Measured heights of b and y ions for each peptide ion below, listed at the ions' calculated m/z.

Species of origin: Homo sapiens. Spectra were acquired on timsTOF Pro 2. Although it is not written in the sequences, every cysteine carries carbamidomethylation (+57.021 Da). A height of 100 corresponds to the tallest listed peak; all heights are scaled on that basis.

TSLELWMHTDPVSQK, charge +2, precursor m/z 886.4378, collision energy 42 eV
275.171	54	y2
302.171	45	b3
362.203	69	y3
431.214	88	b4
461.272	44	y4
544.298	54	b5
558.325	69	y5
673.352	54	y6
730.377	53	b6
774.399	32	y7
861.417	11	b7
911.458	78	y8
998.476	54	b8
1042.499	50	y9
1214.551	100	b10
1228.578	33	y10
1341.662	15	y11
1625.763	12	b14

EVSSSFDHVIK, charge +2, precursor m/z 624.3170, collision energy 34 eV
229.118	59	b2
260.197	54	y2
316.150	53	b3
359.265	49	y3
496.324	37	y4
611.351	38	y5
758.420	58	y6
845.452	51	y7
889.369	26	b8
932.484	18	y8
988.437	29	b9
1019.516	100	y9

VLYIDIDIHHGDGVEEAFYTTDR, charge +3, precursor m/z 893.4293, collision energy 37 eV
489.307	100	b4
492.241	65	y4
655.305	26	y5
774.396	58	b14(2+)
798.850	95	y14(2+)
802.373	73	y6
1037.977	99	y18(2+)
1095.490	86	y19(2+)
1131.495	45	y9
1152.032	56	y20(2+)
1233.564	33	y21(2+)
1287.585	39	y11
1290.106	78	y22(2+)
1547.785	69	b14

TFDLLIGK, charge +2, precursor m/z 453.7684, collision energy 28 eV
317.218	49	y3
364.150	31	b3
430.302	86	y4
477.234	64	b4
543.386	51	y5
658.413	54	y6
805.482	100	y7

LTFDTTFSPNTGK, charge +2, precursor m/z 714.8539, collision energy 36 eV
215.139	21	b2
305.182	24	y3
362.207	25	b3
419.225	25	y4
477.234	35	b4
516.278	52	y5
578.282	32	b5
603.310	100	y6
679.330	15	b6
750.378	69	y7
826.398	14	b7
851.426	61	y8
913.430	42	b8
952.473	41	y9
1067.500	64	y10
1124.526	15	b10
1214.569	41	y11
1282.595	15	b12
1315.616	12	y12

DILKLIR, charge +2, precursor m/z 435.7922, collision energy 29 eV
229.118	45	b2
401.287	47	y3
470.297	47	b4
529.382	100	y4
642.466	44	y5